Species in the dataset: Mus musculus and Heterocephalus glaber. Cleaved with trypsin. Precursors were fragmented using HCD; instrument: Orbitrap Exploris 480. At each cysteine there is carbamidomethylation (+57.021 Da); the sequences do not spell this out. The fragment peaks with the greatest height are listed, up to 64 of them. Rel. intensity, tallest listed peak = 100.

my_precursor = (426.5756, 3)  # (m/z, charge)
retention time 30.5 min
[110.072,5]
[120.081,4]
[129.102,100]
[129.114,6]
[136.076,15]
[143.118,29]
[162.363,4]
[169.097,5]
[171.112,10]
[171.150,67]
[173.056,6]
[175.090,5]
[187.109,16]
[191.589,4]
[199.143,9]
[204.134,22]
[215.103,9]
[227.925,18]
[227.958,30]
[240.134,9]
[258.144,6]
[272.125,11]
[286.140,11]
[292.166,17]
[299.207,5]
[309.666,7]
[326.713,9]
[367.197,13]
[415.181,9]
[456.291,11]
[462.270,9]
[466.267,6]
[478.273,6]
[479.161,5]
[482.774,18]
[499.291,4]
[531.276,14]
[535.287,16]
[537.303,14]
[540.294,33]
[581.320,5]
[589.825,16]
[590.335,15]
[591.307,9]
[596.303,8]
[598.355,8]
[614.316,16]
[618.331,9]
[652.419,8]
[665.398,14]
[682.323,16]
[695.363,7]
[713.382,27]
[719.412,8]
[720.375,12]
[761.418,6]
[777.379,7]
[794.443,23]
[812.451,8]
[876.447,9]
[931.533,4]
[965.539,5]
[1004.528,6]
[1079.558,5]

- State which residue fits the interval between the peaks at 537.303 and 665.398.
  For a gap of 128.095, the match is lysine (K), with residue mass 128.095.

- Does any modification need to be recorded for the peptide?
  None.

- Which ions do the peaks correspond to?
  y2 = 204.134 | y3 = 367.197 | y4 = 466.267 | y5 = 537.303 | y6 = 665.398 | y7 = 794.443 | y9^2 = 482.774 | y10^2 = 540.294 | y11^2 = 589.825 | b2 = 199.143 | b8 = 812.451 | y2-NH3 = 187.109 | a2 = 171.150 | internal VDG = 272.125 | internal DGL = 286.140 | internal KAV = 299.207 | internal DGLE = 415.181 | internal KAVY = 462.270 | imm. Y = 136.076

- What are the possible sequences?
  * VVDGLEKAVYKG (confidence 99%)

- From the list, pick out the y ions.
  y2, y3, y4, y5, y6, y7, y9, y10 and y11.

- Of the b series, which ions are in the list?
  b2 and b8.

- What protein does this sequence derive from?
  Catechol O-methyltransferase (Comt, A0AAX6QW47, Heterocephalus glaber), residues 252 to 263 (shared; other genes: 1).

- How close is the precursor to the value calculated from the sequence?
  The calculated m/z comes out at 426.5748, for an error of +1.8 ppm.